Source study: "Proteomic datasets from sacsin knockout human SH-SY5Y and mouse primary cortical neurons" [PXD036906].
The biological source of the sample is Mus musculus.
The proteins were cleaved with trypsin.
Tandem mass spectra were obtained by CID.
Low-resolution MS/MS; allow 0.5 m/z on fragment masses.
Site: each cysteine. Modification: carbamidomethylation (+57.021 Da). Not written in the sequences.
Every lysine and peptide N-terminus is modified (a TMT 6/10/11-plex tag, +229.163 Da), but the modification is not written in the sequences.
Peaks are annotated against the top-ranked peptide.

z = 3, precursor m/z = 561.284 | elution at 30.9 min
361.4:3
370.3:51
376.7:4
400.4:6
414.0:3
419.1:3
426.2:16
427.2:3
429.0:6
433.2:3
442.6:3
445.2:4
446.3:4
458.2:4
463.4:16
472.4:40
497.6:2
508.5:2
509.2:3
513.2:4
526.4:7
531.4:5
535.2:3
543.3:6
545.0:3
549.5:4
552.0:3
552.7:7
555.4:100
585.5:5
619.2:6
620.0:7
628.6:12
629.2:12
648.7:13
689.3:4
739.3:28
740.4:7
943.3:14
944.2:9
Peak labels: 555.4 is precursor-H2O+++; 370.3 is y7++; 472.4 is b8++; 739.3 is y7; 463.4 is b8-H2O++; 426.2 is y4; 943.3 is b8; 628.6 is b11++; 944.2 is b8 isotope; 740.4 is y7 isotope; 619.2 is y13++; 513.2 is y5; 445.2 is b2
Plausible peptides:
- SQPGAEGSPESPPGR	very likely, 90%
PTMs: only the fixed ones | Molecular formula: C67[13C]4H113N20[15N]O26 | Calculated mass: 1680.8270 Da | Cleavages seen: 4 of 14 | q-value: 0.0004 | Neutral mass: 1680.830 Da